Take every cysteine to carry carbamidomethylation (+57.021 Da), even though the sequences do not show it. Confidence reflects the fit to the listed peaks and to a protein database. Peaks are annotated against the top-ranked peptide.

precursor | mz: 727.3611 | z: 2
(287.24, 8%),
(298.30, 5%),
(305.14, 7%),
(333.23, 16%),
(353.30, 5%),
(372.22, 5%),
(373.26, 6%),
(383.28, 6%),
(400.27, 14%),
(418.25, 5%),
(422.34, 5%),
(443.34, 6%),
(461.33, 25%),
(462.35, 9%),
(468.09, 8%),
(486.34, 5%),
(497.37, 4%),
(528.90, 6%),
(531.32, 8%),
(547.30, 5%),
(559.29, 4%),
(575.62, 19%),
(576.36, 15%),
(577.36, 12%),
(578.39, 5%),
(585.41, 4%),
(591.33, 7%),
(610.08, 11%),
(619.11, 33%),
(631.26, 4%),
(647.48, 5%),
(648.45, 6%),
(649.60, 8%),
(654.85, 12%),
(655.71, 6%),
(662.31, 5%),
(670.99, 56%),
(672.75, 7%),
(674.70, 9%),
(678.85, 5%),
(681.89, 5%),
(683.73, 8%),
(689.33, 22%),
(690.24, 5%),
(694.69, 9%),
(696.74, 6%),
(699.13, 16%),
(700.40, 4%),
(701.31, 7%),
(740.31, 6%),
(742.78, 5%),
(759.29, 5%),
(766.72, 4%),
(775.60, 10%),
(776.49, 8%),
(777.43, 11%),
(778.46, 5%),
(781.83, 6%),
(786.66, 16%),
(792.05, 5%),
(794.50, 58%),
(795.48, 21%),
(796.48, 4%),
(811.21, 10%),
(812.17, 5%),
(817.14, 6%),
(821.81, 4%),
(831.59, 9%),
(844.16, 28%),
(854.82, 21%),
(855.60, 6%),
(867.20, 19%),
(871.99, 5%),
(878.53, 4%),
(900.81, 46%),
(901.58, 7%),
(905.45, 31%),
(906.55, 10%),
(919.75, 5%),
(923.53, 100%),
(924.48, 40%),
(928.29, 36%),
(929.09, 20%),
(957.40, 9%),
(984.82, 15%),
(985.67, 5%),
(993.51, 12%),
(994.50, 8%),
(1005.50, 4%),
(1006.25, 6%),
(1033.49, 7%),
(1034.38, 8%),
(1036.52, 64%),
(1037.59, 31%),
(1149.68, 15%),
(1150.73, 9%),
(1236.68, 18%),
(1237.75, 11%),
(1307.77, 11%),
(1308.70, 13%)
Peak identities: {"923.53": "y7", "1036.52": "y8", "794.50": "y6", "924.48": "y7 isotope", "619.11": "y10^2+", "1037.59": "y8 isotope", "461.33": "y3", "795.48": "y6 isotope", "575.62": "y9^2+", "1236.68": "y10", "699.13": "y11^2+", "333.23": "y2", "576.36": "y4", "1149.68": "y9", "400.27": "b4-H2O", "993.51": "b9", "1307.77": "b11", "777.43": "y6-NH3", "1237.75": "y10 isotope", "1150.73": "y9 isotope", "462.35": "y3 isotope", "531.32": "b5", "994.50": "b9 isotope", "287.24": "b3-H2O", "305.14": "b3", "443.34": "y3-H2O", "778.46": "y6-NH3 isotope", "418.25": "b4", "878.53": "b8", "559.29": "y4-NH3"}
Assignment: GCSLIEAFDKWK (prob. 99%)
Modified residues: only the fixed ones; Molecular formula: C66H100N16O19S; Matched intensity: 47%; Protein match: Dihydropyrimidinase (DPYS, A0A8V0YK52); Protein's organism: Gallus gallus; Neutral mass: 1452.708 Da; Order not shown by the fragments: A7-F8

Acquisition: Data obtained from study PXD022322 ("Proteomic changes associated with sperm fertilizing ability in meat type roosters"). Sample source (organism): Gallus gallus. Sample conditions: material: spermatozoa. The protease here was trypsin. Tandem mass spectra were obtained on LTQ Orbitrap Velos. Low-resolution MS/MS; allow 0.5 m/z on fragment masses.